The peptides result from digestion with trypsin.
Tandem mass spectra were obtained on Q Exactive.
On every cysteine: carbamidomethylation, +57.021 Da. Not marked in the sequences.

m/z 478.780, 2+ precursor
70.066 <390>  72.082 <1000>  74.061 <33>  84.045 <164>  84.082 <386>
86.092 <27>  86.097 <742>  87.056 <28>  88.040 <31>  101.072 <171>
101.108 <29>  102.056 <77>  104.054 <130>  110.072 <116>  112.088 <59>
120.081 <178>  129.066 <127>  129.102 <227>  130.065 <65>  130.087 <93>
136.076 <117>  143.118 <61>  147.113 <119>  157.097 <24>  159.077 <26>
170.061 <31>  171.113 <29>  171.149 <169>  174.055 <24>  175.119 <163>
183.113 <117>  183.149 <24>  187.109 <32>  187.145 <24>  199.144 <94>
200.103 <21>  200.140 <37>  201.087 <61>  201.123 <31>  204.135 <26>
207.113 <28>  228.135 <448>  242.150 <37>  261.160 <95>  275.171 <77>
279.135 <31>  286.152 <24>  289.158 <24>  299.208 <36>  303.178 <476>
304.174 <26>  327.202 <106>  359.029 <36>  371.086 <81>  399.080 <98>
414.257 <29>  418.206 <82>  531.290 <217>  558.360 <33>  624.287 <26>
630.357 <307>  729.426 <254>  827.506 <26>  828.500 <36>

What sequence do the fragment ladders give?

For the precursor at m/z 478.780 in charge state 2+, the neutral mass is 955.545 Da.

y ions in order from the C-terminus, measured from water plus a proton (19.018):
y1 175.119: +156.101 = R
y2 303.178: +128.059 = Q
y3 418.206: +115.028 = D
y4 531.290: +113.084 = L/I
y5 630.357: +99.067 = V
y6 729.426: +99.069 = V
y7 828.500: +99.074 = V
What is left from the last y ion to MH+: 128.05 = possibly Q, or A + G

b series, read from the N-terminus, beginning at a proton (1.007):
b(n) 129.066: +128.059 = possibly Q, or A + G
b(n) 228.135: +99.069 = V
b(n) 327.202: +99.067 = V

What the steps support is <gap 128.059>VVVLDQR; they leave the rest open. I and L are not distinguished.

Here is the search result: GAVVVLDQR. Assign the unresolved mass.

128.059: GA, 128.059 by calculation
Its calculated mass is 955.545 Da, and the precursor gives 955.545.

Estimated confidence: very high, 99%
Ions assigned: imm(V) at 72.082, imm(Q-NH3) at 84.045, imm(L/I) at 86.097, imm(D) at 88.040, a2 at 101.072, imm(R-NH3) at 112.088, b2 at 129.066, internal AV-CO at 143.118, internal AV at 171.113, internal VV-CO at 171.149, y1 at 175.119, internal VV at 199.144, a3 at 200.140, b3 at 228.135, y2-NH3 at 286.152, a4 at 299.208, y2 at 303.178, b4 at 327.202, y3 at 418.206, y4 at 531.290, y5 at 630.357, y6 at 729.426, y7 at 828.500